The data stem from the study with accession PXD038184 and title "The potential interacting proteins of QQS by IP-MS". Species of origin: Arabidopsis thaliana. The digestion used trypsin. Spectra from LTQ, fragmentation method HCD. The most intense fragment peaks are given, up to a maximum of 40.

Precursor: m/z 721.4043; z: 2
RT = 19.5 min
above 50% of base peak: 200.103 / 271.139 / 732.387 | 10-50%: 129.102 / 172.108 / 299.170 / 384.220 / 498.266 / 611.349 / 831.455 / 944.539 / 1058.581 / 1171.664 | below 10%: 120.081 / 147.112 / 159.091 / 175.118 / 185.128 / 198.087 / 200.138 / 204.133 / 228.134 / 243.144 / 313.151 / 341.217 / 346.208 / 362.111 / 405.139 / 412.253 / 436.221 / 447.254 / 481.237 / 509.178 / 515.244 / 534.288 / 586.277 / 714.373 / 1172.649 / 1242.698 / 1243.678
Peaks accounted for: 147.11: y1 +K, 346.21: y4 +GAA, 447.25: y5 +T, 534.29: y6 +S, 732.39: y8 +PT, 831.46: y9 +V, 944.54: y10 +I, 1058.58: y11 +N, 1171.66: y12 +L, 1242.70: y13 +A, 200.10: b2 +[+57.0215]-AA, 271.14: b3 +A, 384.22: b4 +L, 498.27: b5 +N, 611.35: b6 +I, 129.10: y1-H2O, 200.14: y2-H2O, 714.37: y8-H2O, 481.24: b5-NH3, 172.11: a2, 243.14: a3, 185.13: internal-AL, 228.13: internal-LN, 299.17: internal-ALN, 341.22: internal-LNI, 412.25: internal-ALNI, 515.24: internal-PTSTGA
Best candidate: [+57.0215]-AAALNIVPTSTGAAK
Confidence: 70%